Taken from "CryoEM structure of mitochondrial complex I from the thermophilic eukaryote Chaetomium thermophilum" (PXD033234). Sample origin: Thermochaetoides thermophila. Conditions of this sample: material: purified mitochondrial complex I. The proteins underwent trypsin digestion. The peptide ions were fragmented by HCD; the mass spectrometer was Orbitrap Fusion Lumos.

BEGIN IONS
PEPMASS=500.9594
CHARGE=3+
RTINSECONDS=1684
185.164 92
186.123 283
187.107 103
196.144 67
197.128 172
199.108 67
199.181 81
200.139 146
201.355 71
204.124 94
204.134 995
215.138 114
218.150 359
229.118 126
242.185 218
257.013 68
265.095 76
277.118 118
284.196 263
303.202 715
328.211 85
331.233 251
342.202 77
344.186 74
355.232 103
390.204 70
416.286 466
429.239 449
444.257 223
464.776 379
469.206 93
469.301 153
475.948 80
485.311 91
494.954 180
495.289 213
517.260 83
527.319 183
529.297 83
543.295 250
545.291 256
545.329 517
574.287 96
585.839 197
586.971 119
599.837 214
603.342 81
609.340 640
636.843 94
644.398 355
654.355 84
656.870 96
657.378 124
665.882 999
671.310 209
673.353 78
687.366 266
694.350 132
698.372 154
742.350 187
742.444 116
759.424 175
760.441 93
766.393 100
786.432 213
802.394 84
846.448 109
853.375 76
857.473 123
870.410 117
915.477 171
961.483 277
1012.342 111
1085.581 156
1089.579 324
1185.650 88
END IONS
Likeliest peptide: GILKKDSDVEIVGK
How sure: 0.99
Calculated monoisotopic mass: 1499.8559 Da; Precursor error: +0.3 ppm; Intensity explained: 61%; Cleavages seen: 11 of 13; Protein match: Elongation factor Tu (CTHT_0065730, G0SGB5)
Explained peaks: 186.12: y2-H2O, 187.11: y2-NH3, 204.13: y2, 229.12: int. VE, 242.19: int. LK, 284.20: b3, 303.20: y3, 328.21: b6++, 342.20: int. VEI, 416.29: y4, 429.24: b8++, 444.26: y12+++, 485.31: int. LKKD, 494.95: parent-H2O+++, 495.29: parent-NH3+++, 527.32: y5-H2O, 543.30: b10++, 545.29: y10++, 545.33: y5, 599.84: b11++, 609.34: y11++, 644.40: y6, 665.88: y12++, 742.44: b7, 759.42: y7, 846.45: y8, 857.47: b8, 961.48: y9, 1085.58: b10, 1089.58: y10